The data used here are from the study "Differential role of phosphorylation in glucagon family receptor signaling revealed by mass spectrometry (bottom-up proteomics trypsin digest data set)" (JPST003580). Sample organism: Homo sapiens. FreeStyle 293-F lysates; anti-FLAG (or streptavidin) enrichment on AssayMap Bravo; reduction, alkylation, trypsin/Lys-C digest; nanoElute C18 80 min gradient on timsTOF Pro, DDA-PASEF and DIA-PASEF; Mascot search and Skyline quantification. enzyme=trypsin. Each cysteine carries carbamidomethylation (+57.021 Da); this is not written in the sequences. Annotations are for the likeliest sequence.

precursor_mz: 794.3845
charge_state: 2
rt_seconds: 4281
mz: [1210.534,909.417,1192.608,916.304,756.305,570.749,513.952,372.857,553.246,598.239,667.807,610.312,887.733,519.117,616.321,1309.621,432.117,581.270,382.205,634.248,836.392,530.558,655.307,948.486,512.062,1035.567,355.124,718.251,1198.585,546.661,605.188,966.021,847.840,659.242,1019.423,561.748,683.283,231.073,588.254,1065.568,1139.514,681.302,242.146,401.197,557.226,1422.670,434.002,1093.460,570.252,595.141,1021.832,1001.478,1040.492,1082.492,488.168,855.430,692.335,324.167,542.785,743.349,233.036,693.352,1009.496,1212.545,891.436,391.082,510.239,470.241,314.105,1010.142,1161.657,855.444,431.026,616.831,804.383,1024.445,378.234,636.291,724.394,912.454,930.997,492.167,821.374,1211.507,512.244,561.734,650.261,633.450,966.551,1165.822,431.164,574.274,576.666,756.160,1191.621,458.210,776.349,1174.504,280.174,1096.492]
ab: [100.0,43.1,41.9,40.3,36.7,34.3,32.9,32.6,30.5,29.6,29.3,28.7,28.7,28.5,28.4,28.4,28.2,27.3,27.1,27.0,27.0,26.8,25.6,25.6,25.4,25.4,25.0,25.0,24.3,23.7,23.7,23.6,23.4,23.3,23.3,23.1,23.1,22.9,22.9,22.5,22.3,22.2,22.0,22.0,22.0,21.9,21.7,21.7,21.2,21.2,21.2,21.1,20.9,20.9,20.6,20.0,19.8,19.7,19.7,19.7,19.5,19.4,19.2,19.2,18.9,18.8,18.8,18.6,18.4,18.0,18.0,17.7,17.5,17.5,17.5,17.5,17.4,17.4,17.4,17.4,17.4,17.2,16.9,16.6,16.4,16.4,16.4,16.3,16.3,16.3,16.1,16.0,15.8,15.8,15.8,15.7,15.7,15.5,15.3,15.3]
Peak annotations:
y3: 378.234
b6: 681.302
b8: 909.417
b10: 1139.514
b11: 1210.534
b12: 1309.621
b13: 1422.670
Interpretation: EGNPPWEVTEAVLF
Certainty: about even